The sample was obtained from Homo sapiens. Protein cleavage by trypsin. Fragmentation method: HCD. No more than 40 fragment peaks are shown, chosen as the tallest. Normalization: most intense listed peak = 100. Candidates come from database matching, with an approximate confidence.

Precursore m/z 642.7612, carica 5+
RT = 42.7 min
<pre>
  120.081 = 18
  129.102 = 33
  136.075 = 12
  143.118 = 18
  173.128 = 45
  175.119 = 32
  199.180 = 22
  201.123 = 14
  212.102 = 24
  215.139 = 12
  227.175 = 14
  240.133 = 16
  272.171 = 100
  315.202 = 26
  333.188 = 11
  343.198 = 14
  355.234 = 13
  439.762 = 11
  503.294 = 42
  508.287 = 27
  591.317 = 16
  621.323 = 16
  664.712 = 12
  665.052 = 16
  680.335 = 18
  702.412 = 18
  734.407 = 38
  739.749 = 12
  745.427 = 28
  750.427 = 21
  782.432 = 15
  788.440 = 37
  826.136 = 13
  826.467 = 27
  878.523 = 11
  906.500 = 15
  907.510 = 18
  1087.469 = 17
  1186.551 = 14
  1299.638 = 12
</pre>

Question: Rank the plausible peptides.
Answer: SLEKYIIEELNVRKVTLSTDKNKYGIR
Assignment confidence: 99%
Other contenders: none in contention

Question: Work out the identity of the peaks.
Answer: y1 +R = 175.119, y4 +YGI = 508.287, y6 +NK = 750.427, y7 +K = 878.523, y7++ = 439.762, y10++ +STD = 591.317, y17+++ = 664.712, y18+++ +L = 702.412, y19+++ +E = 745.427, y20+++ +E = 788.440, y21+++ +I = 826.136, b2 +SL = 201.123, b5 +EKY = 621.323, b6 +I = 734.407, b19+++ = 739.749, a2 = 173.128, internal-II-CO = 199.180, internal-TL = 215.139, internal-II = 227.175, Y immonium = 136.075, y17+++ isotope = 665.052, y21+++ isotope = 826.467

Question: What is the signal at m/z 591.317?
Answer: m/z 591.317 is labelled y10++, which refers to the last 10 residues (STDKNKYGIR), charge 2+.

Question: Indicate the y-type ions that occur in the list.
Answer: y1, y4, y6, y7, y10, y17, y18, y19, y20 and y21.

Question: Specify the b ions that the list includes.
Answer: b2, b5, b6 and b19.